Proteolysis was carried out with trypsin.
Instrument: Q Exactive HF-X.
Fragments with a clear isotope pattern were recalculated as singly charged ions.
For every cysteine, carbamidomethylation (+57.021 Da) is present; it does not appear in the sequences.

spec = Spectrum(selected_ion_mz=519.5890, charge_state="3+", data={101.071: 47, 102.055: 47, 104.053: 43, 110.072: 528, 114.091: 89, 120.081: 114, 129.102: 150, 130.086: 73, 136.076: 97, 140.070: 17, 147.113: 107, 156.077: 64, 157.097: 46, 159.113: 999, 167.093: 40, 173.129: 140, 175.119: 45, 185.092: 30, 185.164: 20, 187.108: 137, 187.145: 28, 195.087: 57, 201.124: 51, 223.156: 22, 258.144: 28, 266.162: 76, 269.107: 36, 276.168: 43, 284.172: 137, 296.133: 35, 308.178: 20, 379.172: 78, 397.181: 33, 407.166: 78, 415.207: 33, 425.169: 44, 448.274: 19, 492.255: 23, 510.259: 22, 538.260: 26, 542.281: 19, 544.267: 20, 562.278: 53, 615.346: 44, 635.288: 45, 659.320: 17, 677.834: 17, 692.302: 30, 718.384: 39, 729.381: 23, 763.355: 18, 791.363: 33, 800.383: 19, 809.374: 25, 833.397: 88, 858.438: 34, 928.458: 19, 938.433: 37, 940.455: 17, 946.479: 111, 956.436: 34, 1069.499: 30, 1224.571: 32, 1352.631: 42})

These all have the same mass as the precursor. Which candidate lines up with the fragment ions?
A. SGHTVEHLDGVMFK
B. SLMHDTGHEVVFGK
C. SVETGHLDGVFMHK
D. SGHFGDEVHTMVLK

Option C, SVETGHLDGVFMHK. Matched b and y ions stand at 3 for A, 2 for B, 9 for C and 1 for D.

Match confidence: 99%
What each peak is:
147.11	y1
284.17	y2
415.21	y3
562.28	y4
718.38	y6
833.40	y7
946.48	y8
542.28	y9(2+)
187.11	b2
129.10	y1-H2O
130.09	y1-NH3
266.16	y2-H2O
544.27	y4-H2O
928.46	y8-H2O
1224.57	y11-NH3
1352.63	y12-H2O
159.11	a2
157.10	internal GV
167.09	internal GH-CO
195.09	internal GH
269.11	internal MH
102.06	imm. E
104.05	imm. M
110.07	imm. H
120.08	imm. F